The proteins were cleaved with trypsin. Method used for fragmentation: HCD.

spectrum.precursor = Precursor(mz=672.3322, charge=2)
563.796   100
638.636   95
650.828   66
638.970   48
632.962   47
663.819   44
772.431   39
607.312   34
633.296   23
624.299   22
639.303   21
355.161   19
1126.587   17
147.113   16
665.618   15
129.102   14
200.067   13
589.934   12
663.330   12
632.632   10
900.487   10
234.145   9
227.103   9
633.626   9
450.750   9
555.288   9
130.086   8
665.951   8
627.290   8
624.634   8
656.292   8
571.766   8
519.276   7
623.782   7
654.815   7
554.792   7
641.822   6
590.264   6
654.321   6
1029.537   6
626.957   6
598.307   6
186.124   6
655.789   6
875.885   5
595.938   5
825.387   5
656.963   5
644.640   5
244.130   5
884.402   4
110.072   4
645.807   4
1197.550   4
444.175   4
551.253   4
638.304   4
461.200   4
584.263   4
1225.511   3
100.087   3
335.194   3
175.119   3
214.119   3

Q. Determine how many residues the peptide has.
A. 12 residues in total.

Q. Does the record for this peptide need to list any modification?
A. Yes, report carbamylation on the N-terminus.

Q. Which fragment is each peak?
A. 147.113 = y1 +K, 234.145 = y2 +S, 335.194 = y3 +T, 519.276 = y5 +PS, 772.431 = y7 +PR, 900.487 = y8 +Q, 450.750 = y8²⁺, 1029.537 = y9 +E, 1126.587 = y10 +P, 563.796 = y10²⁺, 607.312 = y11²⁺ +S, 444.175 = b4, 825.387 = b7 +QPR, 1197.550 = b11, 129.102 = y1-H2O, 130.086 = y1-NH3, 554.792 = y10-H2O²⁺, 555.288 = y10-NH3²⁺, 598.307 = y11-H2O²⁺, 200.067 = b2-H2O, 663.330 = precursor-H2O²⁺, 663.819 = precursor-NH3²⁺, 355.161 = int PEQ

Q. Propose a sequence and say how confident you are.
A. [+43.0058]-SSPEQPRPSTSK, confident, 99%

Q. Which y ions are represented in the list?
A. y1, y2, y3, y5, y7, y8, y9, y10 and y11.

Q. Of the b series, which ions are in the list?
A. b4, b7 and b11.

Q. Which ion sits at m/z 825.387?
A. The signal at m/z 825.387 corresponds to b7, namely the first 7 residues (SSPEQPR), charge 1+.

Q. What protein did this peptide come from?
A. Protein PML (PML, P29590), residues 504 to 515.